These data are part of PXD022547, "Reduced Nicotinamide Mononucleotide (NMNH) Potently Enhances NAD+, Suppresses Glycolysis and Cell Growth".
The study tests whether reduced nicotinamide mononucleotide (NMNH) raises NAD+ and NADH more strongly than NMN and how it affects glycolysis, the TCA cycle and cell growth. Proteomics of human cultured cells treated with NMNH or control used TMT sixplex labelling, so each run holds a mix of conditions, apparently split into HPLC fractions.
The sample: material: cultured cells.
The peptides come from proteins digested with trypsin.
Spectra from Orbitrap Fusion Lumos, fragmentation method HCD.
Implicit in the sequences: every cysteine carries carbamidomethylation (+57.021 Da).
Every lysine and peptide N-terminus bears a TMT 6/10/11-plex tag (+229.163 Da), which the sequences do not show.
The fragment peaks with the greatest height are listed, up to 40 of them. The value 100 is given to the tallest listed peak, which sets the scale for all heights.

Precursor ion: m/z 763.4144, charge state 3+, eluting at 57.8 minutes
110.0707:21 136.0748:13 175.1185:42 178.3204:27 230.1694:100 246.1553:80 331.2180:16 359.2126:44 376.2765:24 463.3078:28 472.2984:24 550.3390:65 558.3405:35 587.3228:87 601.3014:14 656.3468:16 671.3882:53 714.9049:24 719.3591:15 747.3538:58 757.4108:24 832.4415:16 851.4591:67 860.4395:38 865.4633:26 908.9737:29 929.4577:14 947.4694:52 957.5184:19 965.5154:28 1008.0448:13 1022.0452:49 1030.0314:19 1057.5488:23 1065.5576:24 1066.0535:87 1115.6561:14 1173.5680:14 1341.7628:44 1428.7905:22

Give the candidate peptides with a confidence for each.
EIDCLSPEAQKLAEAR
Match confidence: almost certain, 99%
Runners-up: nothing close

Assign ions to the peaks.
230.1694 [tag ion] | 587.3228 [b3] | 246.1553 [y2] | 851.4591 [y13++] | 747.3538 [b4] | 671.3882 [y10++] | 947.4694 [b6] | 1022.0452 [b14++] | 1341.7628 [y10] | 359.2126 [b1] | 175.1185 [y1] | 860.4395 [b5] | 558.3405 [y8++] | 908.9737 [y14++] | 965.5154 [y15++] | 865.4633 [b11++] | 714.9049 [y11++] | 757.4108 [prec-H2O+++] | 472.2984 [b2] | 1428.7905 [y11] | 957.5184 [b13++] | 832.4415 [a5] | 331.2180 [a1] | 719.3591 [a4] | 929.4577 [b6-H2O] | 1173.5680 [b8]

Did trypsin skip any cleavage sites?
1 (after K11).

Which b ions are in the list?
b1, b2, b3, b4, b5, b6, b8, b11, b13 and b14.

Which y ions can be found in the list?
y1, y2, y8, y10, y11, y13, y14 and y15.

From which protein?
Leucine-rich repeat flightless-interacting protein 1 (LRRFIP1, Q32MZ4), residues 11 to 26.